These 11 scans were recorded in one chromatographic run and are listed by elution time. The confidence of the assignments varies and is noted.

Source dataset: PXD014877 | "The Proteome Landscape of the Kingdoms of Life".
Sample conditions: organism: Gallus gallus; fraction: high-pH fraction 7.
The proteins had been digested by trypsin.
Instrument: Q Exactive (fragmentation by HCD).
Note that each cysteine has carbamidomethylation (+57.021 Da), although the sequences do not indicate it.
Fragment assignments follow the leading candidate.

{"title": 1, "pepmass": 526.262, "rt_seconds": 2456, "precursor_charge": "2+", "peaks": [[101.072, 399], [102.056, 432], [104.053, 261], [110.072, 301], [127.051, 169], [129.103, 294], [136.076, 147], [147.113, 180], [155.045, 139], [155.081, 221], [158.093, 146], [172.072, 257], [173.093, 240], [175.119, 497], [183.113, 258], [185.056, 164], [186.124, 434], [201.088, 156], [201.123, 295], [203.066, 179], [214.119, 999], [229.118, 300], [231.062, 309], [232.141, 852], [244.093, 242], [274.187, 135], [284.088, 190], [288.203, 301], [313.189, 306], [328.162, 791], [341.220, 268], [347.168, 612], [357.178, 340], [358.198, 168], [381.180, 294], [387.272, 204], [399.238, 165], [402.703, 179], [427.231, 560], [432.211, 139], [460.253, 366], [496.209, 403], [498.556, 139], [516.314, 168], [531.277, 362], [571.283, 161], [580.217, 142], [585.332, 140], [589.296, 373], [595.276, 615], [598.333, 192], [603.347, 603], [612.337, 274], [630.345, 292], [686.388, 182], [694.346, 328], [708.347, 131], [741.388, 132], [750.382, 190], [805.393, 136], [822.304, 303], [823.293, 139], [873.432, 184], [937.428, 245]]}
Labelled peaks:
mz,ion
101.072,imm(Q)
104.053,imm(M)
129.103,y1-H2O
147.113,y1
201.123,a2
229.118,b2
357.178,b3
381.180,y3
402.703,y7-H2O 2+
432.211,y4-CH4SO
496.209,y4
531.277,y5-CH4SO
595.276,y5
630.345,y6-CH4SO
694.346,y6
873.432,y8-CH4SO
937.428,y8
Call: LDQVVDSM[Oxidation]K at M+1
Probability correct: 0.99
Bonds covered: 7 of 8
Taxon: Gallus gallus

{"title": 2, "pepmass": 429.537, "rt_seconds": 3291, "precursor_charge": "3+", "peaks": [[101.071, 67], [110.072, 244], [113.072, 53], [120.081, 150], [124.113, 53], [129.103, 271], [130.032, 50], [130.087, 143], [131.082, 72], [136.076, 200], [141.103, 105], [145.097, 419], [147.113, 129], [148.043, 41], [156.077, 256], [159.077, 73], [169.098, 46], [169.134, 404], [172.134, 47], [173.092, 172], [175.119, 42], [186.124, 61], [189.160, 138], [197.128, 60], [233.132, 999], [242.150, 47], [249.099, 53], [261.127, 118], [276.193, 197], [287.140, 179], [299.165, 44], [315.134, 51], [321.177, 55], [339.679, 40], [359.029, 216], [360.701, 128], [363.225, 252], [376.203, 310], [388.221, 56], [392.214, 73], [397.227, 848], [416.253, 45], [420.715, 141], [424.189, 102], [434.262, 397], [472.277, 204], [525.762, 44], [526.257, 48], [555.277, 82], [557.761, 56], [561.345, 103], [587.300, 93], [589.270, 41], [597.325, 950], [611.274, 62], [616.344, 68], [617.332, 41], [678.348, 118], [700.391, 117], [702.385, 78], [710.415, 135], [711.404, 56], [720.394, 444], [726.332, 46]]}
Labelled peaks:
mz,ion
110.072,imm(H)
120.081,imm(F)
145.097,a2
156.077,y1
173.092,b2
525.762,y10-CH4SO 2+
557.761,y10 2+
589.270,y5
726.332,y6
Call: TAAGLM[Oxidation]HTFNAH
Probability correct: 0.40

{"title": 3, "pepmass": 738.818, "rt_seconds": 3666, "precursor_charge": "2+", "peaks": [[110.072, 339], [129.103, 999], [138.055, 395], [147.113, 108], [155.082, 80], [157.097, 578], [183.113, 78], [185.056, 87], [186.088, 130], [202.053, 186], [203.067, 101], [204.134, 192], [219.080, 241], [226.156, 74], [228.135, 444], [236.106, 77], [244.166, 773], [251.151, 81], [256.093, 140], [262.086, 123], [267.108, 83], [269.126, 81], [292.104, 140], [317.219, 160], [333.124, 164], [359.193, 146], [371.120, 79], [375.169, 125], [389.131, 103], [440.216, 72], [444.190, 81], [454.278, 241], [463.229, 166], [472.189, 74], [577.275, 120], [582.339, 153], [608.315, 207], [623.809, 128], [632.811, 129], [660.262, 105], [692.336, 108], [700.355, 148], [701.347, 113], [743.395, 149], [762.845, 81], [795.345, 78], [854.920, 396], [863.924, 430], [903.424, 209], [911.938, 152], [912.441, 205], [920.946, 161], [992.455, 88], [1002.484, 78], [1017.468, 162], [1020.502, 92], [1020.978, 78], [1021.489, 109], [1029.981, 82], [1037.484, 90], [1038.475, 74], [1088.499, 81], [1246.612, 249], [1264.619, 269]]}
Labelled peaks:
mz,ion
129.103,y1-H2O
147.113,y1
185.056,b2-H2O
203.067,b2
226.156,y2-H2O
244.166,y2
256.093,b3-H2O
359.193,y3
371.120,b4-H2O
389.131,b4
743.395,y7
903.424,y8
1017.468,y9
1088.499,y10
Call: N[Deamidated]SADANCGDVIDPK
Probability correct: 0.99
Bonds covered: 8 of 13

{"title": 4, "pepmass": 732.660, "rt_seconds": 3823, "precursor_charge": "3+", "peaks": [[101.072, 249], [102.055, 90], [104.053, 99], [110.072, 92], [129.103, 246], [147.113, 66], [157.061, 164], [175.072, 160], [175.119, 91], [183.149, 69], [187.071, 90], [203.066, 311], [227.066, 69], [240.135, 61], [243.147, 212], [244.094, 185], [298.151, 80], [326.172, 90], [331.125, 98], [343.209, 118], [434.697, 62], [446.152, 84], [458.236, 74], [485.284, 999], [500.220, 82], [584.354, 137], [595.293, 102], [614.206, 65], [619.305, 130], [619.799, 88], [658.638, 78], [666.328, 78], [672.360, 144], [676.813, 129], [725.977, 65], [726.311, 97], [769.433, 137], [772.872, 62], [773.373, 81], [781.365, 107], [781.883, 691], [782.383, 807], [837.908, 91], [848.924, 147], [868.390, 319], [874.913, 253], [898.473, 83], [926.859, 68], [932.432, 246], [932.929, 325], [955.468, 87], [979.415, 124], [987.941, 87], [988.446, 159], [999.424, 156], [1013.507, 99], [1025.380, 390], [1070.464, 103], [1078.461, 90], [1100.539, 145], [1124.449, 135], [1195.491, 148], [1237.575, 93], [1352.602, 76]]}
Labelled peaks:
mz,ion
101.072,imm(Q)
102.055,imm(E)
110.072,imm(H)
175.072,a2
175.119,y1
187.071,int GE
203.066,b2
243.147,y5 2+
244.094,int DQ
326.172,int PID
331.125,b3
446.152,b4
485.284,y5
584.354,y6
614.206,b6-H2O
619.305,y12 2+
676.813,y13 2+
726.311,parent-NH3 3+
769.433,y8
772.872,y15-H2O 2+
773.373,y15-NH3 2+
781.883,y15 2+
782.383,y15 2+ isotope
874.913,y17 2+
898.473,y9
932.432,y18 2+
932.929,y18 2+ isotope
987.941,y19-NH3 2+
988.446,y19-NH3 2+ isotope
1013.507,y10
1100.539,y11
1352.602,y13
Call: SDQDGEPIDHSDEGQVPGGVR at M+2
Probability correct: 0.99
Bonds covered: 13 of 20
Taxon: Gallus gallus

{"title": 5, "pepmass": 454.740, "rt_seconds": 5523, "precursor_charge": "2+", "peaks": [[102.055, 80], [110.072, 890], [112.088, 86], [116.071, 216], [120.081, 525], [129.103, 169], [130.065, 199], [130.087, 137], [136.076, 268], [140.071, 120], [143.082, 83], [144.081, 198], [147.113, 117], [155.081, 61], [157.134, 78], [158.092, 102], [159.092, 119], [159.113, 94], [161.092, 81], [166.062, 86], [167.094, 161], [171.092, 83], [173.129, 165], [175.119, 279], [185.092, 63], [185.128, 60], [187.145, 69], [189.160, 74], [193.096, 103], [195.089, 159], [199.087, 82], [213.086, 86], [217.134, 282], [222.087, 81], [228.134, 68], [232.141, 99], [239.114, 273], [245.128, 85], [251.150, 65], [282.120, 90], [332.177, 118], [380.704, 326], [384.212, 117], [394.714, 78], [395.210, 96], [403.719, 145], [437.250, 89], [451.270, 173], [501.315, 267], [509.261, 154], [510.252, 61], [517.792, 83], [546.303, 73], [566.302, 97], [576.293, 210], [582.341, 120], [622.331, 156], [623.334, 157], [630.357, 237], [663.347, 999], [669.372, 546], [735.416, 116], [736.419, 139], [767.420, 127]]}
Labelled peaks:
mz,ion
112.088,imm(R-NH3)
120.081,imm(F)
136.076,imm(Y)
158.092,y1-NH3
175.119,y1
217.134,a2
245.128,b2
332.177,y5 2+
380.704,y6 2+
451.270,y3
663.347,y5
Call: FPPDIYR at M+1
Probability correct: 0.98
Bonds covered: 4 of 6

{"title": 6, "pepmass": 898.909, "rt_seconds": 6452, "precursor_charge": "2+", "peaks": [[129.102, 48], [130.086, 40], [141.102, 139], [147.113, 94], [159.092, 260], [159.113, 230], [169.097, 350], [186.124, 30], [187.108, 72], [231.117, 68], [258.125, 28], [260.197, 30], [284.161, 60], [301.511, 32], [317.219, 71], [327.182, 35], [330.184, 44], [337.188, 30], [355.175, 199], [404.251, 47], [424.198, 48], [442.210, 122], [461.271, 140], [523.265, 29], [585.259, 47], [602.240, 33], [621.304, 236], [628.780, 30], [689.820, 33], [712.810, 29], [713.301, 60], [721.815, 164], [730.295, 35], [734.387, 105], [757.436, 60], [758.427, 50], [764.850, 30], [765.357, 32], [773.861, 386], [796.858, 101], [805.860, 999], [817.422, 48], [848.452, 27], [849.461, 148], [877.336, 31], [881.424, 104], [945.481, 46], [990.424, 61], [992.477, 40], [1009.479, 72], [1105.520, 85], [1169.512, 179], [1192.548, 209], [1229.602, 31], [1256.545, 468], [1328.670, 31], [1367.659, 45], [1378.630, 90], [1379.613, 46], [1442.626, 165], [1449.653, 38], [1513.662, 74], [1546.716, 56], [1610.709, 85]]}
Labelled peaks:
mz,ion
129.102,y1-H2O
130.086,y1-NH3
147.113,y1
159.092,imm(W)
159.113,a2
169.097,b2-H2O
187.108,b2
258.125,int AW
260.197,y2
284.161,b3
317.219,y3
337.188,b4-H2O
355.175,int PAW
404.251,y4
442.210,int PAWS
461.271,y5
523.265,b5-H2O
585.259,y10 2+
602.240,int PAWSC
621.304,y6
628.780,y11 2+
689.820,y12-CH4SO 2+
712.810,y12-H2O 2+
713.301,y12-NH3 2+
721.815,y12 2+
730.295,int PAWSCQ
734.387,y7
773.861,y14-CH4SO 2+
796.858,y14-H2O 2+
805.860,y14 2+
817.422,y8-CH4SO
881.424,y8
945.481,y9-CH4SO
1009.479,y9
1105.520,y10-CH4SO
1169.512,y10
1192.548,y11-CH4SO
1256.545,y11
1378.630,y12-CH4SO
1442.626,y12
1513.662,y13
1546.716,y14-CH4SO
1610.709,y14
Call: SVPAWSCQM[Oxidation]ICGSGLK
Probability correct: 0.99
Bonds covered: 14 of 15
Peptide ends: one end was not made by the enzyme

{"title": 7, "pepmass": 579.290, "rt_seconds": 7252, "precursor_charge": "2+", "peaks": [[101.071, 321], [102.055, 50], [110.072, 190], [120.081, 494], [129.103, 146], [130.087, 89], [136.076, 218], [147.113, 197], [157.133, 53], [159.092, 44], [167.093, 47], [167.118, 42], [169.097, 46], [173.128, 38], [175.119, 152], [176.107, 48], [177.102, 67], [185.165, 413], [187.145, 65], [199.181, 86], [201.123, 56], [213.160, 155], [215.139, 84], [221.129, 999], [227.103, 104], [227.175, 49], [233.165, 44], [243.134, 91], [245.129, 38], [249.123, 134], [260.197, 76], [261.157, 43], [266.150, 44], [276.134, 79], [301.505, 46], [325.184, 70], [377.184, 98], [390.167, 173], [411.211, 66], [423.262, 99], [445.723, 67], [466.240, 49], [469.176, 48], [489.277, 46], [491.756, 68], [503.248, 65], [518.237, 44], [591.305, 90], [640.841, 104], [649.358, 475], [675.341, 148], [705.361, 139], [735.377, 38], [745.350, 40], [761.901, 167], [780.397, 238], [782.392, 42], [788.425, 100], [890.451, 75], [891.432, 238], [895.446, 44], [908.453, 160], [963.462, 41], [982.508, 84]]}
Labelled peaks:
mz,ion
101.071,imm(Q)
102.055,imm(E)
120.081,imm(F)
129.103,y1-H2O
130.087,y1-NH3
136.076,imm(Y)
147.113,y1
221.129,a2
227.103,int PE
249.123,b2
260.197,y2
276.134,int FQ
325.184,y5 2+
377.184,b3
390.167,int PEY
423.262,y3
445.723,y7-H2O 2+
503.248,int PEYL
649.358,y5
780.397,y6
890.451,y7-H2O
891.432,y7-NH3
908.453,y7
Call: TFQMPEYLK at M+1
Probability correct: 0.99
Bonds covered: 6 of 8
Taxon: Gallus gallus

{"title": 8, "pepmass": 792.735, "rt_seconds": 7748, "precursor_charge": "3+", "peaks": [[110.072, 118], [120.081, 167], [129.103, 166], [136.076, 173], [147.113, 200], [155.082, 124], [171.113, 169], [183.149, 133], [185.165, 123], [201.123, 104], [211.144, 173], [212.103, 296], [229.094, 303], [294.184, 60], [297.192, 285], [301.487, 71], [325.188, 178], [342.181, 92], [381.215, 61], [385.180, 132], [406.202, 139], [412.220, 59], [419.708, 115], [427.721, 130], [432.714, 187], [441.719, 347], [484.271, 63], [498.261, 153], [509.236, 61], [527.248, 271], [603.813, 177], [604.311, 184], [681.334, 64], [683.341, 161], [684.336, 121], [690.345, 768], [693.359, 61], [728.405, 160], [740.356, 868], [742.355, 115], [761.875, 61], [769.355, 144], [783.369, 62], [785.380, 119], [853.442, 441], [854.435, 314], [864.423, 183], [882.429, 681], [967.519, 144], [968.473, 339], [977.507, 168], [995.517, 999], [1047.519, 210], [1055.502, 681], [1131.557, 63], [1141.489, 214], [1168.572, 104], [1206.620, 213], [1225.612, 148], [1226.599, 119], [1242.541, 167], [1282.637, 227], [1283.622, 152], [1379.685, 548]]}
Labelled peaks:
mz,ion
110.072,imm(H)
120.081,imm(F)
129.103,y1-H2O
147.113,y1
155.082,int PG
171.113,int GL
183.149,a2
201.123,int LS
211.144,b2
212.103,int PGG
294.184,y2
325.188,int LPGG
381.215,y3
406.202,b8 2+
412.220,int PGGLS
432.714,b9-H2O 2+
441.719,b9 2+
498.261,b10 2+
527.248,int PGGLSD
603.813,b13 2+
604.311,y12-H2O 2+
681.334,y14-H2O 2+
683.341,y6
690.345,y14 2+
740.356,y7
853.442,y8
854.435,a9
864.423,b9-H2O
882.429,b9
967.519,a10
968.473,y9
977.507,b10-H2O
995.517,b10
1055.502,y10
1168.572,y11
1206.620,b13
1225.612,y12
1282.637,y13
1379.685,y14
Call: LPTSSSHTALPGGLSDLGSNTSFK at M+2
Probability correct: 0.99
Bonds covered: 15 of 23
Taxon: Gallus gallus

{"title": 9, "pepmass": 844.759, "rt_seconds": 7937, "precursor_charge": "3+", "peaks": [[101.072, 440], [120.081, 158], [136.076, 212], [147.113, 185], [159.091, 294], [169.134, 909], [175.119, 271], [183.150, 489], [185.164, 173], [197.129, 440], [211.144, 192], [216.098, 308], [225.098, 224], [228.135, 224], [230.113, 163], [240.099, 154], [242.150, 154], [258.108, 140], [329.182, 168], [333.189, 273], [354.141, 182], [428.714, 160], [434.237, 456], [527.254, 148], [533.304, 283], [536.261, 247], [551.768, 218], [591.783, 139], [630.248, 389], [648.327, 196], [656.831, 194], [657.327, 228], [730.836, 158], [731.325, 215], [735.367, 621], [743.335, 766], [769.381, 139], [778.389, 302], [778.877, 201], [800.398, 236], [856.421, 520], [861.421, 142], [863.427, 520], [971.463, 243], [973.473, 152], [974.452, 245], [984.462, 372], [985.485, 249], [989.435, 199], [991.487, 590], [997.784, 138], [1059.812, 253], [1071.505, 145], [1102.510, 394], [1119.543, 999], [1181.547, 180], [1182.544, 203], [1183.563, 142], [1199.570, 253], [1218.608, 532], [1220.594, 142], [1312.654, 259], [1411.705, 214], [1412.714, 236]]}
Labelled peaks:
mz,ion
101.072,imm(Q)
120.081,imm(F)
175.119,y1
216.098,int QS
225.098,b2
228.135,int VQ
242.150,int LQ
329.182,int LQS
333.189,y3
354.141,b3
428.714,b7 2+
434.237,y4
527.254,b9-H2O 2+
533.304,y5
536.261,b9 2+
591.783,b10-NH3 2+
630.248,b5
648.327,y6
656.831,b11 2+
657.327,b11 2+ isotope
735.367,y7
743.335,b6
856.421,b7
863.427,y8
973.473,y9-H2O
974.452,y9-NH3
991.487,y9
1071.505,b9
1102.510,y10-NH3
1119.543,y10
1181.547,b10-H2O
1182.544,b10-NH3
1199.570,b10
1218.608,y11
1312.654,b11
Call: SHEFEILQSQLVQQQSDVTSAR at M+2
Probability correct: 0.99
Bonds covered: 17 of 21
Taxon: Gallus gallus

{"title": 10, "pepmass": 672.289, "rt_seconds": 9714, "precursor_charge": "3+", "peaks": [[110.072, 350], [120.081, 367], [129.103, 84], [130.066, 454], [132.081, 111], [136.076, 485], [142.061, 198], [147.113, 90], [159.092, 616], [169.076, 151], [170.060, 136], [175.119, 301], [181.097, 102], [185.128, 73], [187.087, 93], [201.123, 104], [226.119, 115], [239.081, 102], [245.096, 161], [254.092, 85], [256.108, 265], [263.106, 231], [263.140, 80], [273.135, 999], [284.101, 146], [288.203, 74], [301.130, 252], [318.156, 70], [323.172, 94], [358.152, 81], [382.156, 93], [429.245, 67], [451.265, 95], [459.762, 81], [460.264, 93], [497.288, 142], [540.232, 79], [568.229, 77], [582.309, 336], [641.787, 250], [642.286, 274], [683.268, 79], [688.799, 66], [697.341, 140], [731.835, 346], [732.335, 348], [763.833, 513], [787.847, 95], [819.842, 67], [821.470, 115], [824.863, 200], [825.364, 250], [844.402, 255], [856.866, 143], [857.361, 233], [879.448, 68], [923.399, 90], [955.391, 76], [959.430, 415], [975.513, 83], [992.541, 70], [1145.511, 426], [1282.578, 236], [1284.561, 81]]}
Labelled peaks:
mz,ion
110.072,imm(H)
120.081,imm(F)
136.076,imm(Y)
159.092,imm(W)
175.119,y1
245.096,int PM[Oxidation]
263.106,int DF
273.135,a2
284.101,b2-NH3
288.203,y2
301.130,b2
358.152,b3
382.156,int PM[Oxidation]H
451.265,y3
582.309,y4
641.787,y9 2+
642.286,y9 2+ isotope
697.341,y5
731.835,y11-CH4SO 2+
732.335,y11-CH4SO 2+ isotope
763.833,y11 2+
819.842,y12-NH3 2+
824.863,y13-CH4SO 2+
825.364,y13-CH4SO 2+ isotope
844.402,y6
856.866,y13 2+
857.361,y13 2+ isotope
959.430,y7
1145.511,y8
1282.578,y9
Call: NWGEPM[Oxidation]HWDFDMYIR at M+2
Probability correct: 0.98
Bonds covered: 12 of 14
Taxon: Gallus gallus

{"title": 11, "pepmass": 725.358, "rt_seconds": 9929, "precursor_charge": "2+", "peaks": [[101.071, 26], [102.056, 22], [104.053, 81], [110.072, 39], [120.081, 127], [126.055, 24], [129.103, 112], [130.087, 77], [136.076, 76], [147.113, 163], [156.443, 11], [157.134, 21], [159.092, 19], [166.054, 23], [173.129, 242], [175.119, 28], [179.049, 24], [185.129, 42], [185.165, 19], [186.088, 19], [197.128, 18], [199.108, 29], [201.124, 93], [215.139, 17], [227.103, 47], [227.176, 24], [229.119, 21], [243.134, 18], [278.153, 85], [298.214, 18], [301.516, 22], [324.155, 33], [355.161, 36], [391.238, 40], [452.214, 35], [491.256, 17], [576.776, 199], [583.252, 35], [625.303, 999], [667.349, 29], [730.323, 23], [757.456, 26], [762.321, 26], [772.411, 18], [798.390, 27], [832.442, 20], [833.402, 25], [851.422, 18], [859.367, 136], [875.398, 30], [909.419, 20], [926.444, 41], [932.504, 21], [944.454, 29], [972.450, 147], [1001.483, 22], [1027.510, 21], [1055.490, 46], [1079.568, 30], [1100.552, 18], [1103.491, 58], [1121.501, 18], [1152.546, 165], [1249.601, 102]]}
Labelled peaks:
mz,ion
101.071,imm(Q)
102.056,imm(E)
104.053,imm(M)
120.081,imm(F)
129.103,y1-H2O
130.087,y1-NH3
147.113,y1
173.129,a2
199.108,int PE-CO
201.124,b2
215.139,int EL-CO
227.103,int PE
243.134,int EL
278.153,y2
324.155,int PPE
355.161,int PEQ
391.238,y3
452.214,int PPEQ
576.776,y9 2+
583.252,int PPEQM
625.303,y10 2+
667.349,y5
730.323,int PPEQMF
798.390,y6
909.419,y7-NH3
926.444,y7
1055.490,y8
1152.546,y9
1249.601,y10
Call: SLPPEQMFELMK
Probability correct: 0.99
Bonds covered: 9 of 11
Peptide ends: one end was not made by the enzyme